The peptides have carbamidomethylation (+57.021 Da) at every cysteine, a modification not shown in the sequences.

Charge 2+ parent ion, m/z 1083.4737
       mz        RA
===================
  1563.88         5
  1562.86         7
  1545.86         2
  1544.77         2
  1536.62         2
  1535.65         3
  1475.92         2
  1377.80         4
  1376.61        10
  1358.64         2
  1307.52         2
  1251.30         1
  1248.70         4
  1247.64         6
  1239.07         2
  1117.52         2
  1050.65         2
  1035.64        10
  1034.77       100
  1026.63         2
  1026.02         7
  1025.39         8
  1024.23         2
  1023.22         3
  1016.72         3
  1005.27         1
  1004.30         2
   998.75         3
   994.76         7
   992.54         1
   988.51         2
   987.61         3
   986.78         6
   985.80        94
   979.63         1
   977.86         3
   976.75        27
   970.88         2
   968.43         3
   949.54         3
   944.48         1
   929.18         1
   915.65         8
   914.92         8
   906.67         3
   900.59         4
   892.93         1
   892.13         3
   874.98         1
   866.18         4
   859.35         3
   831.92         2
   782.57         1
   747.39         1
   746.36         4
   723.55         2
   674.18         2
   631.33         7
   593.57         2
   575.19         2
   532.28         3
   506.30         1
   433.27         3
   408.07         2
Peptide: LGS[+79.9663]S[+79.9663]VSVEMEKLDVVEER (0.90); or LGS[+79.9663]SVS[+79.9663]VEMEKLDVVEER (0.10)
Positional isomers that this scan does not fully resolve.
Mods: phosphorylation on S3 and phosphorylation on S4 | Calculated mass: 2164.9364 Da | Precursor mass error: -1.7 ppm | Intensity explained: 43% | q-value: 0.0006 | Measured neutral mass: 2164.933 Da | Stretches of unproven order: L1-S3, S4-V5, S6-V7, M9-K11, E16-R18
Annotation for the first candidate: 433.27 [y(3)] | 532.28 [y(4)] | 631.33 [y(5)] | 746.36 [y(6)] | 859.35 [y(7)] | 1247.64 [y(10)] | 1376.61 [y(11)] | 1562.86 [y(13)] | 914.92 [y(15)++] | 1307.52 [b(11)] | 1535.65 [b(13)] | 866.18 [y(15)-H3PO4++] | 949.54 [y(16)-H3PO4++] | 506.30 [b(5)-H3PO4] | 674.18 [b(6)-NH3] | 1034.77 [prec-H3PO4++] | 747.39 [y(6) 13C] | 1248.70 [y(10) 13C] | 1377.80 [y(11) 13C] | 1563.88 [y(13) 13C]

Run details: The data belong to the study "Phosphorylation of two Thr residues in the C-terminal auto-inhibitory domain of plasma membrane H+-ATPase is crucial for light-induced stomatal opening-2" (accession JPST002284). The sample was prepared from Arabidopsis thaliana. Experimental condition: material: guard cell protoplasts; extract: phosphopeptide enrichment (HAMMOC titania). Protease used: trypsin. Data acquired on LTQ Orbitrap. MS2 resolution: low (0.5 m/z tolerance).